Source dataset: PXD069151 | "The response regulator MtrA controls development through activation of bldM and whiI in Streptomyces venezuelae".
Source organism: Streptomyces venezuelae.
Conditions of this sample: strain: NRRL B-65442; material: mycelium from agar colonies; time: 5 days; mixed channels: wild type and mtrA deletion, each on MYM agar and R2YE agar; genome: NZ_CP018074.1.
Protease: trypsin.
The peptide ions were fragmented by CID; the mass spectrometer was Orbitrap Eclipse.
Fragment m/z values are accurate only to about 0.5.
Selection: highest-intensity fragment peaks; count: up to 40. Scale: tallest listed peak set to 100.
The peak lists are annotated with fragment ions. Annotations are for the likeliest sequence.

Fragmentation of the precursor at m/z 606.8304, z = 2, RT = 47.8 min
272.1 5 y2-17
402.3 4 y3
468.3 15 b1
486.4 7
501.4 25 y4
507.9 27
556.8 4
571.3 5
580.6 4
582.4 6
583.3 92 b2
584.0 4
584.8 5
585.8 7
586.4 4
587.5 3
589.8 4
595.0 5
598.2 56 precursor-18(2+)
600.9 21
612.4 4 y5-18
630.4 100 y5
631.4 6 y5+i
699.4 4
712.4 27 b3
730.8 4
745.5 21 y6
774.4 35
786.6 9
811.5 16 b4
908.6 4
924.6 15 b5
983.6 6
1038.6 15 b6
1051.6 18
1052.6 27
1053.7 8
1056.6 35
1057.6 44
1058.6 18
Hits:
#1 [TMTpro]-YDEVLNR (confidence 99%)
Molecular formula: C47[13C]7H86N12[15N]2O17
Theoretical neutral mass: 1211.6471 Da
Matched intensity: 56%
Cleavages seen: 6 of 6
Source protein: Protein translocase subunit SecA (secA, A0A5P2CGK8)
Protein positions: 661-667
Organism: Streptomyces venezuelae
Precursor neutral mass: 1211.646 Da